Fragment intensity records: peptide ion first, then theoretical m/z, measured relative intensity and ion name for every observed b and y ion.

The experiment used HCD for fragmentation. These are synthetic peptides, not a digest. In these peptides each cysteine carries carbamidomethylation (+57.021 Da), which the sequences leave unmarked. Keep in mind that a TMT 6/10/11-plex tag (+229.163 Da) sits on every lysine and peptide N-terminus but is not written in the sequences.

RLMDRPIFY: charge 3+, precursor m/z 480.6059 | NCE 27
182.081[86] = y_1
193.639[9] = b_1(2+)
329.150[59] = y_2
373.215[100] = b_4(2+)
451.266[45] = b_5(2+)
499.792[14] = b_6(2+)
539.286[9] = y_4
556.334[23] = b_7(2+)
629.868[36] = b_8(2+)
695.388[59] = y_5
810.414[18] = y_6
1054.539[14] = y_8

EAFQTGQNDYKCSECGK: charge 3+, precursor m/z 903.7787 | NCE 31
359.213[29] = b_1
376.276[6] = y_1
430.250[22] = b_2
433.297[11] = y_2
577.318[20] = b_3
593.328[18] = y_3
663.849[13] = y_7(2+)
705.377[24] = b_4
722.370[7] = y_4
745.381[100] = y_8(2+)
802.894[9] = y_9(2+)
806.425[14] = b_5
809.402[12] = y_5
859.916[12] = y_10(2+)
863.446[6] = b_6
870.951[23] = b_11(2+)
923.945[4] = y_11(2+)
950.967[7] = b_12(2+)
952.456[22] = y_12(2+)
969.433[20] = y_6
991.505[7] = b_7
994.483[5] = b_13(2+)
1002.980[22] = y_13(2+)
1059.004[18] = b_14(2+)
1067.009[14] = y_14(2+)
1105.548[5] = b_8
1139.019[6] = b_15(2+)
1140.543[18] = y_15(2+)
1176.062[21] = y_16(2+)
1220.574[49] = b_9
1326.691[5] = y_7
1383.638[3] = b_10
1489.754[2] = y_8
1604.781[2] = y_9

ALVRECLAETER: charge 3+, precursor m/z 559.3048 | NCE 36
175.119[100] = y_1
301.207[12] = b_1
304.162[6] = y_2
335.234[19] = b_4(2+)
399.755[12] = b_5(2+)
405.209[38] = y_3
414.291[35] = b_2
479.771[14] = b_6(2+)
513.360[33] = b_3
534.252[24] = y_4
536.313[15] = b_7(2+)
571.831[37] = b_8(2+)
582.277[3] = y_9(2+)
605.289[65] = y_5
631.812[6] = y_10(2+)
636.353[82] = b_9(2+)
686.876[41] = b_10(2+)
688.354[13] = y_11(2+)
718.373[29] = y_6
751.398[64] = b_11(2+)
878.404[22] = y_7
958.534[2] = b_6
1007.446[22] = y_8
1142.655[2] = b_8
1271.698[3] = b_9

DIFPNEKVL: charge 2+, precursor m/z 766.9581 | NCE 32
345.197[49] = b_1
458.281[47] = b_2
538.321[5] = y_7(2+)
588.428[17] = y_3
605.350[64] = b_3
651.877[36] = b_7(2+)
701.411[48] = b_8(2+)
702.402[20] = b_4
831.514[7] = y_5
928.567[100] = y_6
945.488[17] = b_6
1075.635[44] = y_7
1188.719[26] = y_8

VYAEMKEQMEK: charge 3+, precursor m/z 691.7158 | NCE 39
329.239[46] = b_1
376.276[31] = y_1
492.302[19] = b_2
505.318[14] = y_2
563.339[11] = b_3
590.844[8] = b_6(2+)
625.863[5] = y_6(2+)
636.359[13] = y_3
655.365[10] = b_7(2+)
691.383[38] = y_7(2+)
692.382[100] = b_4
719.394[9] = b_8(2+)
755.904[5] = y_8(2+)
764.417[12] = y_4
784.914[4] = b_9(2+)
791.423[10] = y_9(2+)
823.422[5] = b_5
849.436[6] = b_10(2+)
872.954[22] = y_10(2+)
893.460[9] = y_5
1250.718[1] = y_6

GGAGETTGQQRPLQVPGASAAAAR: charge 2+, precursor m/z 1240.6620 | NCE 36
175.119[69] = y_1
246.156[10] = y_2
287.192[7] = b_1
317.193[11] = y_3
459.267[11] = y_5
472.272[8] = b_4
546.299[14] = y_6
601.314[31] = b_5
674.358[10] = y_8
702.362[13] = b_6
771.411[89] = y_9
803.410[14] = b_7
805.926[10] = b_14(2+)
839.461[24] = y_17(2+)
870.479[17] = y_10
889.985[15] = y_18(2+)
940.508[77] = y_19(2+)
988.490[22] = b_9
998.538[10] = y_11
1033.541[13] = y_21(2+)
1047.051[14] = b_20(2+)
1069.059[10] = y_22(2+)
1082.569[33] = b_21(2+)
1116.548[11] = b_10
1118.088[31] = b_22(2+)
1153.606[34] = b_23(2+)
1208.675[100] = y_13
1272.649[22] = b_11

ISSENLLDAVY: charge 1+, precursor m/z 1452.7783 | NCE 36
343.254[32] = b_1
430.286[22] = b_2
517.318[16] = b_3
646.361[41] = b_4
760.404[100] = b_5
873.488[46] = b_6
986.572[16] = b_7
1101.599[83] = b_8
1172.636[14] = b_9

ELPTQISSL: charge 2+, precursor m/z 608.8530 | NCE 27
132.102[8] = y_1
219.134[32] = y_2
306.166[18] = y_3
419.250[5] = y_4
472.297[19] = b_2
670.397[16] = b_4
798.456[100] = b_5
911.540[36] = b_6
998.572[14] = b_7

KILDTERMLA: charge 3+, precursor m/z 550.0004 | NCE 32
203.139[9] = y_2
294.218[42] = b_1(2+)
350.760[35] = b_2(2+)
407.302[24] = b_3(2+)
464.815[100] = b_4(2+)
490.281[14] = y_4
515.339[19] = b_5(2+)
579.860[26] = b_6(2+)
587.428[6] = b_1
720.371[51] = y_6
835.398[17] = y_7
948.482[11] = y_8
1061.566[8] = y_9